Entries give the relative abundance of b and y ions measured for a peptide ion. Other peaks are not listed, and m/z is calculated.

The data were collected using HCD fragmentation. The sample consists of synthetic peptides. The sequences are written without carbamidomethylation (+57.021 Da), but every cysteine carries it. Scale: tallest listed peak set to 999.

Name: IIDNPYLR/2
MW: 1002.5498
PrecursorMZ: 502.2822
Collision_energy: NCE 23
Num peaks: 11
175.119 70 y1
227.175 400 b2
288.203 20 y2
342.202 90 b3
445.740 60 y7++
451.266 20 y3
456.245 70 b4
548.319 250 y4
662.362 160 y5
777.389 999 y6
890.473 130 y7

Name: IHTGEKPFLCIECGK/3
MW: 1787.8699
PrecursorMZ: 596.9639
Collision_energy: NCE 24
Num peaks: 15
147.113 38 y1
251.150 415 b2
352.198 57 b3
364.165 38 y3
493.208 19 y4
512.285 38 b9++
562.267 38 y9++
606.292 19 y5
626.315 38 y10++
648.842 19 b11++
719.347 132 y12++
766.322 75 y6
769.871 999 y13++
838.400 19 y14++
1123.527 75 y9

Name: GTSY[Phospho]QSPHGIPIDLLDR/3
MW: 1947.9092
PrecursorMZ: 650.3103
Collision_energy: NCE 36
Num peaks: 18
159.076 100 b2
175.119 260 y1
403.230 50 y3
421.243 70 y7++
516.314 270 y4
574.825 110 y10++
623.351 20 y11++
631.341 240 y5
666.867 30 y12++
744.425 90 y6
841.478 999 y7
852.411 60 y14++
895.927 70 y15++
954.562 30 y8
1011.583 260 y9
1148.642 40 y10
1245.695 80 y11
1332.727 20 y12